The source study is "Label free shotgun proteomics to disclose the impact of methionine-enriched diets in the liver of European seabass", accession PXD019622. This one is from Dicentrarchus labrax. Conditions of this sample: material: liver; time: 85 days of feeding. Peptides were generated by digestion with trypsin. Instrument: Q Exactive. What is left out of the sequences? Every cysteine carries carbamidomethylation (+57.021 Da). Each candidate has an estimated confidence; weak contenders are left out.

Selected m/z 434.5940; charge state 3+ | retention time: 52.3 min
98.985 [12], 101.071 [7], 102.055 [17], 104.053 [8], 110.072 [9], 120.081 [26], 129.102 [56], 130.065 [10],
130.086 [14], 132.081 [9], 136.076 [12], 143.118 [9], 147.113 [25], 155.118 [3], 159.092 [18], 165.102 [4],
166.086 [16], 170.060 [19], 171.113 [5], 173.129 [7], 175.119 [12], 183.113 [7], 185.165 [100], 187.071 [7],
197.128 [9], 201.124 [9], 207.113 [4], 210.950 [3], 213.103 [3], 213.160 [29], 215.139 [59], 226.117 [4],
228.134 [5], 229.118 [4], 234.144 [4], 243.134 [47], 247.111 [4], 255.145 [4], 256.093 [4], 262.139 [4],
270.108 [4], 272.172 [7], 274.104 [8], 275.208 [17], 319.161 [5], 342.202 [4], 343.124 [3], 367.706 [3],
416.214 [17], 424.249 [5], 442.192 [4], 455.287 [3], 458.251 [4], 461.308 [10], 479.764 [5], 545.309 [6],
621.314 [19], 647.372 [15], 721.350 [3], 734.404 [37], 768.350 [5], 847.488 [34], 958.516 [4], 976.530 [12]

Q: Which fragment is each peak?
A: 147.11 y1 +K; 275.21 y2 +K; 461.31 y4 +SV; 647.37 y6 +GE; 734.40 y7 +S; 367.71 y7++; 847.49 y8 +L; 424.25 y8++; 976.53 y9 +E; 545.31 y10++ +L; 213.16 b2 +LV; 455.29 b4 +LE; 129.10 y1-H2O; 130.09 y1-NH3; 958.52 y9-H2O; 479.76 y9-H2O++; 185.17 a2; 256.09 int(SGE-H2O); 274.10 int(SGE); 342.20 int(VLE); 102.06 immonium E

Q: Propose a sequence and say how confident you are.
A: LVLELSGESVKK (confidence 0.99)